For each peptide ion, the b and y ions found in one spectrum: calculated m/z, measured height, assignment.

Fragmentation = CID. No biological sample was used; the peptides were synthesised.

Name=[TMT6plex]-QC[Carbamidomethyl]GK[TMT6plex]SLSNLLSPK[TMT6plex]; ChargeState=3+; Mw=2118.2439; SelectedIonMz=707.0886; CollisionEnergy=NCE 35
Product m/z;Rel. Int.;Ion
280.684;2;y(3)²⁺
358.229;7;b(1)
376.276;37;y(1)
466.773;6;b(4)²⁺
473.328;70;y(2)
510.289;10;b(5)²⁺
518.259;4;b(2)
550.847;3;y(8)²⁺
560.361;49;y(3)
566.831;27;b(6)²⁺
575.281;5;b(3)
594.363;12;y(9)²⁺
610.347;18;b(7)²⁺
667.369;77;b(8)²⁺
673.445;57;y(4)
723.911;94;b(9)²⁺
772.992;6;y(10)²⁺
780.453;100;b(10)²⁺
786.529;10;y(5)
801.503;6;y(11)²⁺
823.969;67;b(11)²⁺
872.495;36;b(12)²⁺
881.518;32;y(12)²⁺
900.572;10;y(6)
932.539;4;b(4)
987.604;13;y(7)
1100.688;3;y(8)
1187.720;5;y(9)
1219.687;2;b(7)

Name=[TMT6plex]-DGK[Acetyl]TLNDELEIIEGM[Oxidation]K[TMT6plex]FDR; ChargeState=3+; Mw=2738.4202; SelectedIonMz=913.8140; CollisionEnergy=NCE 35
Product m/z;Rel. Int.;Ion
345.197;15;b(1)
397.740;2;y(4)²⁺
402.219;2;b(2)
437.214;1;y(3)
499.768;17;y(6)²⁺
508.267;3;b(7)²⁺
564.289;5;y(7)²⁺
572.324;23;b(3)
620.831;5;y(8)²⁺
629.330;6;b(9)²⁺
673.372;12;b(4)
677.374;9;y(9)²⁺
693.851;6;b(10)²⁺
741.895;4;y(10)²⁺
750.393;3;b(11)²⁺
786.456;17;b(5)
794.472;3;y(4)
798.437;7;y(11)²⁺
806.935;1;b(12)²⁺
862.958;24;y(12)²⁺
871.456;3;b(13)²⁺
900.499;9;b(6)
941.508;3;y(5)
977.493;4;y(14)²⁺
998.529;8;y(6)
1015.526;34;b(7)
1034.035;3;y(15)²⁺
1084.559;6;y(16)²⁺
1127.572;9;y(7)
1144.568;20;b(8)
1152.114;5;b(16)²⁺
1169.612;2;y(17)²⁺
1198.122;26;y(18)²⁺
1225.648;5;b(17)²⁺
1240.656;6;y(8)
1257.652;5;b(9)
1283.161;100;b(18)²⁺
1353.740;3;y(9)
1386.695;16;b(10)
1482.782;2;y(10)
1499.779;3;b(11)
1612.863;3;b(12)
1724.909;1;y(12)
1741.906;10;b(13)

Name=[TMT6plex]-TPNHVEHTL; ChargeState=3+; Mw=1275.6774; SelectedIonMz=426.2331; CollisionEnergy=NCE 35
Product m/z;Rel. Int.;Ion
132.102;3;y(1)
233.150;21;y(2)
250.129;2;y(4)²⁺
331.218;17;b(1)
340.190;83;b(4)²⁺
368.193;40;y(6)²⁺
370.208;6;y(3)
389.724;68;b(5)²⁺
454.245;10;b(6)²⁺
473.741;2;y(8)²⁺
499.251;22;y(4)
522.775;100;b(7)²⁺
542.314;35;b(3)
573.299;37;b(8)²⁺
598.320;19;y(5)
679.372;5;b(4)
778.441;3;b(5)
907.484;3;b(6)